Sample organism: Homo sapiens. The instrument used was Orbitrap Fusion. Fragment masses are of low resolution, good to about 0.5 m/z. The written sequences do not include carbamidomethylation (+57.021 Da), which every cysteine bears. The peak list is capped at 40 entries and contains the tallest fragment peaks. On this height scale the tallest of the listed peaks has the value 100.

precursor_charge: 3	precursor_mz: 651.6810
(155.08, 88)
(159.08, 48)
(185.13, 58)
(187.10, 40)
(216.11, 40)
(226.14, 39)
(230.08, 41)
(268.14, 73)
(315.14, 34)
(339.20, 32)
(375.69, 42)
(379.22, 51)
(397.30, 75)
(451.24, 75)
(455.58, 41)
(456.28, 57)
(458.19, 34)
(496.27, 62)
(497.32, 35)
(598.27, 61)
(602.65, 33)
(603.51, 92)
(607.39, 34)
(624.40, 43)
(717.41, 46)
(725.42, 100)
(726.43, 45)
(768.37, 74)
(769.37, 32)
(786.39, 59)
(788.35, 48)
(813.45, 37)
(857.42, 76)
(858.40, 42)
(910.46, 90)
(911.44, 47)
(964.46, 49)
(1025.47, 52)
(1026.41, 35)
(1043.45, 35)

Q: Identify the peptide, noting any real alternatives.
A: K(+8.01)SQVFSTAADGQTQVEIK(+8.01) 0.99

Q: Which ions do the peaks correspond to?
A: 155.08 (y1), 226.14 (b4 2+), 268.14 (y2), 397.30 (y3), 451.24 (b4), 496.27 (y4), 598.27 (b5), 624.40 (y5), 725.42 (y6), 726.43 (y6 iso1), 768.37 (b7-H2O), 769.37 (b7-H2O iso1), 786.39 (b7), 857.42 (b8), 858.40 (b8 iso1), 910.46 (y8), 911.44 (y8 iso1), 1025.47 (y9), 1026.41 (y9 iso1), 1043.45 (b10)